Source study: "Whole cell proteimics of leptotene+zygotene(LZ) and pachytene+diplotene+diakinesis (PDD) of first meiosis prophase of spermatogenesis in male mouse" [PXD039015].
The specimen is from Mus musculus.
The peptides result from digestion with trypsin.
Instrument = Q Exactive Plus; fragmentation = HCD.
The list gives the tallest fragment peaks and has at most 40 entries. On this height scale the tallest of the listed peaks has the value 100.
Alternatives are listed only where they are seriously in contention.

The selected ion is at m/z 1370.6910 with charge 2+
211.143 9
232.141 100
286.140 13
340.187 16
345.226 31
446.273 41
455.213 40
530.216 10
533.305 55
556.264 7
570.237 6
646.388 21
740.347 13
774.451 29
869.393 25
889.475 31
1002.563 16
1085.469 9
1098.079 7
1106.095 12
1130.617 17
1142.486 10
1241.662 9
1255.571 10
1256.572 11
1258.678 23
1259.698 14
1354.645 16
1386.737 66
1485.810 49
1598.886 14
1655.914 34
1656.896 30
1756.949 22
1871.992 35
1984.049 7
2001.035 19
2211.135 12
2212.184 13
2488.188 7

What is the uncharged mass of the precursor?
2739.367 Da; that is (m/z − 1.00728) times 2.

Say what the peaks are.
211.143: PL internal
232.141: y2
286.140: b3
340.187: PLE internal
345.226: y3
446.273: y4
455.213: LEDP internal
530.216: b5
533.305: y5
556.264: PLEDT internal
646.388: y6
740.347: b7
774.451: y7
869.393: b8
889.475: y8
1002.563: y9
1085.469: b10
1106.095: y20^2
1130.617: y10
1142.486: b11
1241.662: y11-NH3
1255.571: b12
1256.572: b12 iso1
1258.678: y11
1354.645: b13
1386.737: y12
1485.810: y13
1598.886: y14
1655.914: y15
1756.949: y16
1871.992: y17
2001.035: y18

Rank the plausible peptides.
DGLEDPLEDTGLVQQQLDQLSTIGR - firm, 99%